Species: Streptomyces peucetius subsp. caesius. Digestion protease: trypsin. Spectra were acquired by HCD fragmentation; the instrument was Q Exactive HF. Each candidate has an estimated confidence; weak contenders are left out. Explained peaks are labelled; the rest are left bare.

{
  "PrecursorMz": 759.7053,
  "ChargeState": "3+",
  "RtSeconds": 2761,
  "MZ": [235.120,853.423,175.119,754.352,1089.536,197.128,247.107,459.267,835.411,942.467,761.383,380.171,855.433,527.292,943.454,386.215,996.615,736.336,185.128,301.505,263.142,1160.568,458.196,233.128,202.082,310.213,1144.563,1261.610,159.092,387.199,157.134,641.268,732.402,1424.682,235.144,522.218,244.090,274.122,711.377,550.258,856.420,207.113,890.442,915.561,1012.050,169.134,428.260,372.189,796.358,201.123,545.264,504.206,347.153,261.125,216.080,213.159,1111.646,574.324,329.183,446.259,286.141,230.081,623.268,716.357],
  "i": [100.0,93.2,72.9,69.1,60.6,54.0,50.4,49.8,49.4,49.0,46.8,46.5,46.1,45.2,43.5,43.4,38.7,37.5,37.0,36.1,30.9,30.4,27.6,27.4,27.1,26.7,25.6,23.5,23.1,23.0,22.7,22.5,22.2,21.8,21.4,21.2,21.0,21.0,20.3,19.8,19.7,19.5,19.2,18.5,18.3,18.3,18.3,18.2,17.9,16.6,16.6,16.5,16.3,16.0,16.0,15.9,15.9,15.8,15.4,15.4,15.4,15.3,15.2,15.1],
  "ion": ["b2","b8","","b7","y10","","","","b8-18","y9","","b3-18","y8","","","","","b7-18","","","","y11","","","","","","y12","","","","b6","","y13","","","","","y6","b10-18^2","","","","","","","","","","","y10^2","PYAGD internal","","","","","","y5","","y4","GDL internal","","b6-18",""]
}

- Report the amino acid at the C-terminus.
  Residue: lysine (K).

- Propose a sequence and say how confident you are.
  HPYAGDLVYTAFSGSHQDAIK (99%)

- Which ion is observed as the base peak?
  Ion b2 is the peak at m/z 235.120: the first 2 residues (HP), charge 1+.

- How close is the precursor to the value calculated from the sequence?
  The m/z calculates to 759.7027, so the error is +3.5 ppm.